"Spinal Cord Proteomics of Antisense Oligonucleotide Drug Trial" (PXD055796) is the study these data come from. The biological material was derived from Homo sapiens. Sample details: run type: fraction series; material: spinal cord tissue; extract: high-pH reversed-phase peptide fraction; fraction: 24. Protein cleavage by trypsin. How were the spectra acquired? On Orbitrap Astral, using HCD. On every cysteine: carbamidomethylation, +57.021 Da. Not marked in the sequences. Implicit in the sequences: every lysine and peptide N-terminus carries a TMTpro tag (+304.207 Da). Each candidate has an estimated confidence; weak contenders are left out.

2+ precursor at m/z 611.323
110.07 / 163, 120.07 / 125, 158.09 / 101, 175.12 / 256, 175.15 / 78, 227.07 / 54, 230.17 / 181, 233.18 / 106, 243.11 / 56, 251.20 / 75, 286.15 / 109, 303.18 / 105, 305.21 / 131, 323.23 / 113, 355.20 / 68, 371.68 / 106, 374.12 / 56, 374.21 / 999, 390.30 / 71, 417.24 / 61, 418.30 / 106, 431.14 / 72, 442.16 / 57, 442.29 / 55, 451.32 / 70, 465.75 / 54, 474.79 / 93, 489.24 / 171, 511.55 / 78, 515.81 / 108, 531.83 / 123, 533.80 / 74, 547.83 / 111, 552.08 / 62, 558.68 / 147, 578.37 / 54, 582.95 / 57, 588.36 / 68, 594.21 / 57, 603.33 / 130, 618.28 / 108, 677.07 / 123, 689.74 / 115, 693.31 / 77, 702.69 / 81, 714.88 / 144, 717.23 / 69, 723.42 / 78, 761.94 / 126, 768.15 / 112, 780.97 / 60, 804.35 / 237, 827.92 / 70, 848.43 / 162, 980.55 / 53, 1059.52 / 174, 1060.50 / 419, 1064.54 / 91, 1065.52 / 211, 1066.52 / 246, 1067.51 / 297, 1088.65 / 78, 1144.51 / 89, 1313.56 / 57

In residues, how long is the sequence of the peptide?
It has 9 residues.

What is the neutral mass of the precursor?
(m/z − 1.00728) × 2 = 1220.631 Da.

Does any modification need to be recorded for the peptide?
The answer is no.

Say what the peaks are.
mz,ion
175.12,y1
303.18,y3
374.21,y4
489.24,y5
618.28,y6
804.35,y8
418.30,b1
848.43,b5
158.09,y1-NH3
286.15,y3-NH3
390.30,a1
374.12,EED internal
431.14,GEED internal
305.21,intact tag

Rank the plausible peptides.
1) LGEEDAGAR | 99%

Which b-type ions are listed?
b1 and b5.